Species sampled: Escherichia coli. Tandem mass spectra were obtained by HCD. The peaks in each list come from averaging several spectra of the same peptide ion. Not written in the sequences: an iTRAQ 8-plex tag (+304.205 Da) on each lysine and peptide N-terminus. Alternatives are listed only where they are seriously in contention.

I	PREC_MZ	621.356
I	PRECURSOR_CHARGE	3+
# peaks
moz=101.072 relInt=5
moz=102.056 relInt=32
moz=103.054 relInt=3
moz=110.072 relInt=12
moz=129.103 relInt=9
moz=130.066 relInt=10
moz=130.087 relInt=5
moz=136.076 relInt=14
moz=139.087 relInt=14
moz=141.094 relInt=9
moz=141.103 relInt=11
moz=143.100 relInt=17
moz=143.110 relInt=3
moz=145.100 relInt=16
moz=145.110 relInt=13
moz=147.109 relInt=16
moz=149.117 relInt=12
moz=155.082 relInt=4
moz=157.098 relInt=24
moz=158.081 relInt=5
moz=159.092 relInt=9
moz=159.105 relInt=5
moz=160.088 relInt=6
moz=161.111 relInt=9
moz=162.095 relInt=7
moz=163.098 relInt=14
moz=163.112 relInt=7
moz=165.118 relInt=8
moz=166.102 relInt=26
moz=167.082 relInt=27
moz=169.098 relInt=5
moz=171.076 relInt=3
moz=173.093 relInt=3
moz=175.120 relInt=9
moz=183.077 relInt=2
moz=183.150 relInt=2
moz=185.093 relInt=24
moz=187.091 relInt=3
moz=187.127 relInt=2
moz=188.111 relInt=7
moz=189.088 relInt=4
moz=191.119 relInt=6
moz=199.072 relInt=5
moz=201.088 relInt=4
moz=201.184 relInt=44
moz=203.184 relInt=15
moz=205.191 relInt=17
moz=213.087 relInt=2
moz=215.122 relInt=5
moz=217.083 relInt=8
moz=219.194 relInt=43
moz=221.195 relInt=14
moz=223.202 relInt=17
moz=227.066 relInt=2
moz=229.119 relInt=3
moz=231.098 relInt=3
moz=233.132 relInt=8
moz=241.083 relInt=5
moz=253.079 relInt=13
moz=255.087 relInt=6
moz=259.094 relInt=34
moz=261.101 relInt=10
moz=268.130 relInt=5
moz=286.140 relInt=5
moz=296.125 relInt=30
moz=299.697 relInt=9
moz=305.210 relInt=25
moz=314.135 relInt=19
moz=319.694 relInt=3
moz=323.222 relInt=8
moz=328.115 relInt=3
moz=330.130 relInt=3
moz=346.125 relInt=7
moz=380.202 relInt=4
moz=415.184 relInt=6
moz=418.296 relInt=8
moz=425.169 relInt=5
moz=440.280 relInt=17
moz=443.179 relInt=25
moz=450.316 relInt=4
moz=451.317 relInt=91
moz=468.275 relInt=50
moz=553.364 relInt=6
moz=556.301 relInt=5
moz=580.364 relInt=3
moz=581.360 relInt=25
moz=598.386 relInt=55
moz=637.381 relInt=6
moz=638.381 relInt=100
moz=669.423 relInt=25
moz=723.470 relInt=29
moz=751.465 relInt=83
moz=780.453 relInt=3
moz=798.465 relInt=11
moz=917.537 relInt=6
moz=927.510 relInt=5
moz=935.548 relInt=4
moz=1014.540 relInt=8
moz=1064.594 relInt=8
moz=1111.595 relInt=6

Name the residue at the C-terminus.
Lysine, K.

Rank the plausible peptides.
YLGLPSEEAFK (confidence 99%)

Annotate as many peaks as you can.
638.38 b3
451.32 y1
751.47 b4
598.39 y2
468.28 b1
102.06 E immonium
296.13 internal PSE-H2O
723.47 a4
443.18 internal PSEE
669.42 y3
305.21 whole tag
581.36 b2
314.14 internal PSE
440.28 a1
136.08 Y immonium
798.47 y4
299.70 y2++
1064.59 b7
1014.54 y6
346.13 internal SEE
917.54 b6-H2O
553.36 a2
1111.60 y7
927.51 y5
556.30 y7++
935.55 b6
780.45 y4-H2O
328.12 internal SEE-H2O
330.13 internal EEA

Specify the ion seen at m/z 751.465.
m/z 751.465, ion b4, the first 4 residues (YLGL), charge 1+.